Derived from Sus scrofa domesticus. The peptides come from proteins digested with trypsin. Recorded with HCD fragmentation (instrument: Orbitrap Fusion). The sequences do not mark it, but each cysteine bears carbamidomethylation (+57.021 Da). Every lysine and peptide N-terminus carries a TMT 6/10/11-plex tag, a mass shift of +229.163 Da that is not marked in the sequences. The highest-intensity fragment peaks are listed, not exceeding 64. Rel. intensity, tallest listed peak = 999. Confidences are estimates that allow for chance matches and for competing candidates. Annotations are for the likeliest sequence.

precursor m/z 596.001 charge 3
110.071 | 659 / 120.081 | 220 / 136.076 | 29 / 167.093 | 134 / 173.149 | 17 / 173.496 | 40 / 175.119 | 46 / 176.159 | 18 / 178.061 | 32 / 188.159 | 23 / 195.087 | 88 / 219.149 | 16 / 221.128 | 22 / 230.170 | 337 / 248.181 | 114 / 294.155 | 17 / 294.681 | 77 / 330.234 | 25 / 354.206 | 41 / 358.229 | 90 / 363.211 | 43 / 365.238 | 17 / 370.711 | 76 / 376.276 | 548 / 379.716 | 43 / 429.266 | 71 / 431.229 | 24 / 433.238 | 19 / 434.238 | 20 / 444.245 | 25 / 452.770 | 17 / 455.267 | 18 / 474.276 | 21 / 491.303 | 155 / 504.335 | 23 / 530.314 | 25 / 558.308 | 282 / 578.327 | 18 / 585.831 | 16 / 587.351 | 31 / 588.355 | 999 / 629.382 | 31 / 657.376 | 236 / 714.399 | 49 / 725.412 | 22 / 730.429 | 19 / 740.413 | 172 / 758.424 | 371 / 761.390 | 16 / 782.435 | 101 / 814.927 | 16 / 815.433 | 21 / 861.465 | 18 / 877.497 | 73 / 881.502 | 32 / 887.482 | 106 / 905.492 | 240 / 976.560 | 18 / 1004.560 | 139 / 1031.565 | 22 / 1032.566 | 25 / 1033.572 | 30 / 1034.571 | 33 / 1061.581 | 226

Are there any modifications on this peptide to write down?
No.

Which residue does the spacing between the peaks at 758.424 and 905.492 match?
The residue matching the gap of 147.068 is phenylalanine (F), residue mass 147.068.

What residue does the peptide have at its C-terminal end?
The residue is lysine (K).

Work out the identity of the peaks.
376.276 y1, 491.303 y2, 588.355 y3, 294.681 y3^2+, 725.412 y4, 363.211 y4^2+, 782.435 y5, 881.502 y6, 358.229 b1, 429.266 b2, 558.308 b3, 657.376 b4, 758.424 b5, 905.492 b6, 1004.560 b7, 1061.581 b8, 474.276 y2-NH3, 354.206 y4-H2O^2+, 740.413 b5-H2O, 887.482 b6-H2O, 330.234 a1, 530.314 a3, 629.382 a4, 730.429 a5, 877.497 a6, 976.560 a7, 167.093 internal-GH-CO, 195.087 internal-GH, 294.155 internal-VGH, 110.071 imm. H, 120.081 imm. F, 230.170 cleaved tag

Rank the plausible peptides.
* QAEVTFVGHPDK, probability 99%

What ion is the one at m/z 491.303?
m/z 491.303 corresponds to y2, i.e. the last 2 residues (DK), charge 1+.

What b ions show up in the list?
b1, b2, b3, b4, b5, b6, b7 and b8.